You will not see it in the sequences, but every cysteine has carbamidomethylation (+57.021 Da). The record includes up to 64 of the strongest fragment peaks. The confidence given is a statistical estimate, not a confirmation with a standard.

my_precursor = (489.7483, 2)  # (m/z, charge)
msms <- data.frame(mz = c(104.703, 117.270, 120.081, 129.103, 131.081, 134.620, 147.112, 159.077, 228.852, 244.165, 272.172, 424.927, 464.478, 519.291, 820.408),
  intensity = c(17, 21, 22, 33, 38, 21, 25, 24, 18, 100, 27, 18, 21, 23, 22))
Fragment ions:
147.11: y1
244.17: y2
519.29: y4
159.08: b2
129.10: y1-H2O
131.08: a2
120.08: imm F
Ranking:
#1 ASDSVFQPK | 99%
Mods: none
Error: +0.2 ppm
Intensity explained: 62%
Bonds covered: 4 of 8
Protein match: Protein prune homolog 2 (PRUNE2, Q8WUY3)
Protein's organism: Homo sapiens
Observed mass: 977.482 Da
Order not shown by the fragments: A1-S2, D3-V5, F6-Q7

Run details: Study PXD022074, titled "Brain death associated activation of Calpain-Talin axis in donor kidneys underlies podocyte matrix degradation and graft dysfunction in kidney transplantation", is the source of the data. Sampled organism(s): Homo sapiens. Peptides were generated by digestion with trypsin. MS used: Q Exactive HF.